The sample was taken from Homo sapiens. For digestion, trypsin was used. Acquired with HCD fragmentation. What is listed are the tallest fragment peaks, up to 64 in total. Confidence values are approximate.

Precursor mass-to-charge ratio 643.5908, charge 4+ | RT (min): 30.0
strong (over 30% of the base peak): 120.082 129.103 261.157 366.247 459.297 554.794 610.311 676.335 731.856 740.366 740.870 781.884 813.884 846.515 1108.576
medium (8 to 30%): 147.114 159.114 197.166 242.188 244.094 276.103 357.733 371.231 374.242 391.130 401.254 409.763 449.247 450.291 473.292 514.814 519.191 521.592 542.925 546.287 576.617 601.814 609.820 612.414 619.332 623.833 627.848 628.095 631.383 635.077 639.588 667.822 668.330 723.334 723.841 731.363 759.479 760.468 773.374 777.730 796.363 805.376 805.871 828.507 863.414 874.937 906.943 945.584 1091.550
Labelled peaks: [(120.082, "immonium F"), (129.103, "y1-H2O"), (147.114, "y1"), (242.188, "b2"), (244.094, "internal-QD"), (261.157, "y2"), (276.103, "internal-M(ox)Q"), (371.231, "internal-IKE"), (374.242, "y3"), (391.130, "internal-M(ox)QD"), (449.247, "y7 2+"), (473.292, "b8 2+"), (519.191, "internal-M(ox)QDQ"), (542.925, "y13 3+"), (546.287, "y9-NH3 2+"), (554.794, "y9 2+"), (609.820, "y10-H2O 2+"), (610.311, "y10-NH3 2+"), (612.414, "b5"), (631.383, "y5"), (667.822, "y11-NH3 2+"), (668.330, "y11-NH3 2+ isotope"), (676.335, "y11 2+"), (731.363, "y12-H2O 2+"), (731.856, "y12-NH3 2+"), (740.366, "y12 2+"), (740.870, "y12 2+ isotope"), (759.479, "b6"), (781.884, "y13-CH4SO 2+"), (805.376, "y13-NH3 2+"), (805.871, "y13-NH3 2+ isotope"), (813.884, "y13 2+"), (828.507, "b7-H2O"), (846.515, "b7"), (863.414, "y14 2+"), (874.937, "y15-CH4SO 2+"), (906.943, "y15 2+"), (945.584, "b8"), (1091.550, "y9-NH3"), (1108.576, "y9")]
Interpretation: KIKELFSVM(ox)QDQPNHEKELNK
Match confidence: secure, 99%
Theoretical neutral mass: 2570.3163 Da; Matched intensity: 74%; Backbone bonds with an ion: 13 of 20; From protein: Deuterosome assembly protein 1 (DEUP1, Q05D60); Protein's organism: Homo sapiens